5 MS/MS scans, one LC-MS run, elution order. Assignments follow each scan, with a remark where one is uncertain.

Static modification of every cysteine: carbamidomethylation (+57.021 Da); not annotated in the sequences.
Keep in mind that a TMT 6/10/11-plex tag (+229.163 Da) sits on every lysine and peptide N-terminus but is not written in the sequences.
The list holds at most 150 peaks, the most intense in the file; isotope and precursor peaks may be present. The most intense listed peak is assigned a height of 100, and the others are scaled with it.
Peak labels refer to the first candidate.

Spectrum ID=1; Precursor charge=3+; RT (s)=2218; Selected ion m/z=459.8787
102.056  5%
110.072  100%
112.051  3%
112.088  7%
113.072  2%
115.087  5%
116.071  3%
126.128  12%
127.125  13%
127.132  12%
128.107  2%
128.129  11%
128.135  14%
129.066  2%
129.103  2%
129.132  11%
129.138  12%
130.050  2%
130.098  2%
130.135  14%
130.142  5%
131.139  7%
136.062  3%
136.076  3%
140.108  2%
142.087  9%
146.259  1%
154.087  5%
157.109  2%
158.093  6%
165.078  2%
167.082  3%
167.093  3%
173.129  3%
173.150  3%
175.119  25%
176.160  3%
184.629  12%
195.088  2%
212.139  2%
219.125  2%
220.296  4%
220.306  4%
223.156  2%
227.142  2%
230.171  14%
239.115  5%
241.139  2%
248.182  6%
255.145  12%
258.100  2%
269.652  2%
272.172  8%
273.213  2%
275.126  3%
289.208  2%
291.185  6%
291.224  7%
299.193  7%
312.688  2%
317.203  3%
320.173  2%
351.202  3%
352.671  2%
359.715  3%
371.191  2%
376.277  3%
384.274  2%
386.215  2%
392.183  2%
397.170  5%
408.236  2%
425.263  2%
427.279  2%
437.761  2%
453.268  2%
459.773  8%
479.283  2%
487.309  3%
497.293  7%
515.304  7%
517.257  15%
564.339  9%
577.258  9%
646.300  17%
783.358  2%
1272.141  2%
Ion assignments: 102.056 -> Imm-E, 110.072 -> Imm-H, 112.088 -> Imm-R-17, 126.128 -> reporter ion, 127.125 -> reporter ion, 127.132 -> reporter ion, 128.129 -> reporter ion, 128.135 -> reporter ion, 129.132 -> reporter ion, 129.138 -> reporter ion, 130.135 -> reporter ion, 130.142 -> reporter ion, 131.139 -> reporter ion, 157.109 -> y_1-18, 158.093 -> y_1-17, 175.119 -> y_1, 230.171 -> cleaved tag, 239.115 -> internal TH, 255.145 -> y_2-17, 272.172 -> y_2, 386.215 -> y_3, 392.183 -> y_6^2, 397.170 -> b_1, 497.293 -> b_3-98, 517.257 -> y_4, 577.258 -> b_3-18, 646.300 -> y_5, 783.358 -> y_6
Best match: S(ph)PTHEMNPR
Est. probability: 0.98

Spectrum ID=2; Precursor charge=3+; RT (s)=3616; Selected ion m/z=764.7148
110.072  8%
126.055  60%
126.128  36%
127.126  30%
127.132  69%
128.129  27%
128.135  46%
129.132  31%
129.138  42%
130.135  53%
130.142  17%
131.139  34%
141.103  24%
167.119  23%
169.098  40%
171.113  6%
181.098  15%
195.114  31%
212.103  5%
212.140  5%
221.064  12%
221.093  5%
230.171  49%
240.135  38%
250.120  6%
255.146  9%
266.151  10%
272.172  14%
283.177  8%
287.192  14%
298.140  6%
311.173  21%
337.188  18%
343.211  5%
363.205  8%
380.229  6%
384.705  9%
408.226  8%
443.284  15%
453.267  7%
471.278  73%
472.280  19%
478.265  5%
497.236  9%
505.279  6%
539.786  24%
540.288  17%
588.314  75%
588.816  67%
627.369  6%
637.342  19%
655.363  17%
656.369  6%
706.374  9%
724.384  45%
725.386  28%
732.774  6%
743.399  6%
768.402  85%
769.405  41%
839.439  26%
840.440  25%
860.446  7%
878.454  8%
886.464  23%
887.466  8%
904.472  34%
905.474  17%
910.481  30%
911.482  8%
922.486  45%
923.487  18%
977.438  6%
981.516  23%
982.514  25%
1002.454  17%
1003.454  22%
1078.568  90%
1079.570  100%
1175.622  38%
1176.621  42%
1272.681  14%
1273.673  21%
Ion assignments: 126.128 -> reporter ion, 127.126 -> reporter ion, 127.132 -> reporter ion, 128.129 -> reporter ion, 128.135 -> reporter ion, 129.132 -> reporter ion, 129.138 -> reporter ion, 130.135 -> reporter ion, 130.142 -> reporter ion, 131.139 -> reporter ion, 141.103 -> internal PA-28, 167.119 -> internal PP-28, 169.098 -> internal PA, 195.114 -> internal PP, 230.171 -> cleaved tag, 240.135 -> internal PAA, 255.146 -> y_2-17, 266.151 -> internal PPA, 272.172 -> y_2, 287.192 -> b_1, 298.140 -> internal PAE, 311.173 -> internal PAAA, 337.188 -> internal PPAA, 343.211 -> y_3, 363.205 -> internal PPPA, 384.705 -> y_7^2, 408.226 -> internal PPAAA, 443.284 -> a_3, 453.267 -> b_3-18, 471.278 -> b_3, 472.280 -> b_3 iso1, 497.236 -> internal PAEQA, 505.279 -> internal PPPAAA, 539.786 -> y_11^2, 540.288 -> y_11^2 iso1, 588.314 -> y_12^2, 588.816 -> y_12^2 iso1, 627.369 -> a_5, 655.363 -> b_5, 656.369 -> b_5 iso1, 724.384 -> b_6-98, 725.386 -> b_6-98 iso1, 768.402 -> y_7, 769.405 -> y_7 iso1, 839.439 -> y_8, 840.440 -> y_8 iso1, 910.481 -> y_9, 911.482 -> y_9 iso1, 922.486 -> b_8-98, 923.487 -> b_8-98 iso1, 981.516 -> y_10, 982.514 -> y_10 iso1, 1002.454 -> b_8-18, 1003.454 -> b_8-18 iso1, 1078.568 -> y_11, 1079.570 -> y_11 iso1, 1175.622 -> y_12, 1176.621 -> y_12 iso1, 1272.681 -> y_13
Best match: GPSPSS(ph)PTPPPAAAPAEQAPR
Est. probability: 0.55
Alternatives: GPS(ph)PSSPTPPPAAAPAEQAPR - 0.45
Too few site-determining ions to place the modification firmly.

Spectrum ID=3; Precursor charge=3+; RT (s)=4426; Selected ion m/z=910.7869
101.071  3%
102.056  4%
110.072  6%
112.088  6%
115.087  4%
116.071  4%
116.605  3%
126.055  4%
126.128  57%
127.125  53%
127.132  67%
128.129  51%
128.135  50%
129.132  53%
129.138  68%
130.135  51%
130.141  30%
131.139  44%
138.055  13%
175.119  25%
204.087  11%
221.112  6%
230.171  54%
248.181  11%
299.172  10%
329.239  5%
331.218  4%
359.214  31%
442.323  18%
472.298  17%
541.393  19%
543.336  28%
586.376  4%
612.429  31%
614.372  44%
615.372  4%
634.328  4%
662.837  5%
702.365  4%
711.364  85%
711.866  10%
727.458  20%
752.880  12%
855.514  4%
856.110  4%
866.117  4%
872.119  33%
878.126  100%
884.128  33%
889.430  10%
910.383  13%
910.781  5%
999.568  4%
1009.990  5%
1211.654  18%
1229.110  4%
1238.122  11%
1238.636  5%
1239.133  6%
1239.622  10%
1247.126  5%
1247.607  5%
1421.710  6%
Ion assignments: 101.071 -> Imm-Q, 102.056 -> Imm-E, 112.088 -> Imm-R-17, 126.128 -> reporter ion, 127.125 -> reporter ion, 127.132 -> reporter ion, 128.129 -> reporter ion, 128.135 -> reporter ion, 129.132 -> reporter ion, 129.138 -> reporter ion, 130.135 -> reporter ion, 130.141 -> reporter ion, 131.139 -> reporter ion, 175.119 -> y_1, 230.171 -> cleaved tag, 299.172 -> internal LQG, 331.218 -> a_1, 359.214 -> b_1, 472.298 -> b_2, 543.336 -> b_3, 586.376 -> a_4, 614.372 -> b_4, 615.372 -> b_4 iso1, 634.328 -> y_11^2, 662.837 -> y_12^2, 702.365 -> y_13-18^2, 711.364 -> y_13^2, 711.866 -> y_13^2 iso1, 727.458 -> b_5, 752.880 -> y_14-98^2, 855.514 -> b_6, 878.126 -> precursor-98^3, 889.430 -> y_17-98^2, 910.781 -> precursor^3, 999.568 -> b_8, 1211.654 -> b_10-98, 1421.710 -> y_13
Best match: ELAALQGSET(ph)PGKGGGSSSSSER
Est. probability: 0.98

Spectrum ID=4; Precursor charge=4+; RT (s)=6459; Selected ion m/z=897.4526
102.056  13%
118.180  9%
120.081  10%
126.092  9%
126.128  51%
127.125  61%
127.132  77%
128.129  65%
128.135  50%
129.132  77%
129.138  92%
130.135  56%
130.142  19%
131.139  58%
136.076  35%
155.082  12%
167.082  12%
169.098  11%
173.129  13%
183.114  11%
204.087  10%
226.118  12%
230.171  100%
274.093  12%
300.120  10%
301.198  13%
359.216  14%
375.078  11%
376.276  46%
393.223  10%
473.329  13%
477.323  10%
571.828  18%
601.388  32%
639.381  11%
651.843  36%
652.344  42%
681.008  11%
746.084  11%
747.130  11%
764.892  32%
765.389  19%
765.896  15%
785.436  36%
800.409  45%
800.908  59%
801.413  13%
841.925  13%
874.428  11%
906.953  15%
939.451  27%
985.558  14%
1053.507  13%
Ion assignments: 102.056 -> Imm-E, 126.128 -> reporter ion, 127.125 -> reporter ion, 127.132 -> reporter ion, 128.129 -> reporter ion, 128.135 -> reporter ion, 129.132 -> reporter ion, 129.138 -> reporter ion, 130.135 -> reporter ion, 130.142 -> reporter ion, 131.139 -> reporter ion, 230.171 -> cleaved tag, 301.198 -> y_3^2, 359.216 -> b_1, 376.276 -> y_1, 393.223 -> y_5-98^2, 571.828 -> b_6^2, 601.388 -> y_3, 651.843 -> b_7^2, 652.344 -> b_7^2 iso1, 764.892 -> b_9^2, 765.389 -> b_9^2 iso1, 765.896 -> b_9^2 iso2, 785.436 -> y_5-98, 800.409 -> b_10^2, 800.908 -> b_10^2 iso1, 801.413 -> b_10^2 iso2, 985.558 -> y_7-98
Best match: EAPKEECPEAM(ox)EVETSVISIDS(ph)PQK
Est. probability: 0.90

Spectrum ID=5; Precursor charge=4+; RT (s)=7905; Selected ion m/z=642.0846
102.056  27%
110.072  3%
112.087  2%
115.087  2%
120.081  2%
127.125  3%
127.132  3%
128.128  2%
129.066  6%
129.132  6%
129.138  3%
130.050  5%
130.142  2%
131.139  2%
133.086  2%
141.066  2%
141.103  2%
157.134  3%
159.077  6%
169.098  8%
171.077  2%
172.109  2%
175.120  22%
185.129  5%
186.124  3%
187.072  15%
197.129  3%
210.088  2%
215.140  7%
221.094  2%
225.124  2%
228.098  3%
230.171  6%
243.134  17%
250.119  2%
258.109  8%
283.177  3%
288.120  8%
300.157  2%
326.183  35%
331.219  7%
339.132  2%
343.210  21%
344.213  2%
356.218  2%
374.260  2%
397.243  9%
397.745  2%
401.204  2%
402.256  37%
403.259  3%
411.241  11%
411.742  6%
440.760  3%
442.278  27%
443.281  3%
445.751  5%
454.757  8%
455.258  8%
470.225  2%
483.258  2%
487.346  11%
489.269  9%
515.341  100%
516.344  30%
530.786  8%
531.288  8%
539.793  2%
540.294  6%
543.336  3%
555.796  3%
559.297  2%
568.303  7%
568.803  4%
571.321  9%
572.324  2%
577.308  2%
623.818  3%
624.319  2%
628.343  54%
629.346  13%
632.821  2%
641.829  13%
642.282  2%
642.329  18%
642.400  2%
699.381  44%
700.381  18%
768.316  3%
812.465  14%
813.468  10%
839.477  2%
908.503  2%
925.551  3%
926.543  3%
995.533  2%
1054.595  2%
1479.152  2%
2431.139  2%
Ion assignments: 102.056 -> Imm-E, 112.087 -> Imm-R-17, 127.125 -> reporter ion, 127.132 -> reporter ion, 128.128 -> reporter ion, 129.066 -> internal AG, 129.132 -> reporter ion, 129.138 -> reporter ion, 130.142 -> reporter ion, 131.139 -> reporter ion, 141.066 -> internal TG-18, 141.103 -> internal PA-28, 157.134 -> internal AL-28, 159.077 -> internal TG, 169.098 -> internal PA, 172.109 -> y_3^2, 175.120 -> y_1, 185.129 -> internal AL, 187.072 -> internal GE, 197.129 -> internal VP, 215.140 -> internal EL-28, 225.124 -> internal EL-18, 230.171 -> cleaved tag, 243.134 -> internal EL, 258.109 -> internal AGE, 288.120 -> internal TGE, 300.157 -> internal GEL, 326.183 -> y_3-17, 331.219 -> b_1, 343.210 -> y_3, 344.213 -> y_3 iso1, 356.218 -> internal LEL, 374.260 -> a_2, 401.204 -> internal TGEL, 402.256 -> b_2, 403.259 -> b_2 iso1, 442.278 -> y_4, 443.281 -> y_4 iso1, 487.346 -> a_3, 515.341 -> b_3, 516.344 -> b_3 iso1, 571.321 -> y_5, 572.324 -> y_5 iso1, 628.343 -> y_6, 629.346 -> y_6 iso1, 699.381 -> y_7, 700.381 -> y_7 iso1, 812.465 -> y_8, 813.468 -> y_8 iso1, 839.477 -> b_7-98, 925.551 -> y_9, 1054.595 -> y_10
Best match: TALPTS(ph)GSSTGELELLAGEVPAR
Est. probability: 0.25
Alternatives: TALPT(ph)SGSSTGELELLAGEVPAR - 0.25; TALPTSGSS(ph)TGELELLAGEVPAR - 0.20; TALPTSGS(ph)STGELELLAGEVPAR - 0.15
Too few site-determining ions to place the modification firmly.

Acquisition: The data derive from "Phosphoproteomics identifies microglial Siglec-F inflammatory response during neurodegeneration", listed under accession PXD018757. The sample was taken from Mus musculus. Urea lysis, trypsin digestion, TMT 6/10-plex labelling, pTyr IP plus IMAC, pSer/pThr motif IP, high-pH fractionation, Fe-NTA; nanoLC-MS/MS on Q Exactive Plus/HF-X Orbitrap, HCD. Sample conditions: method: TMT labelled, phosphopeptide enrichment, LC-MS/MS. Protease used: trypsin. Method used for fragmentation: HCD.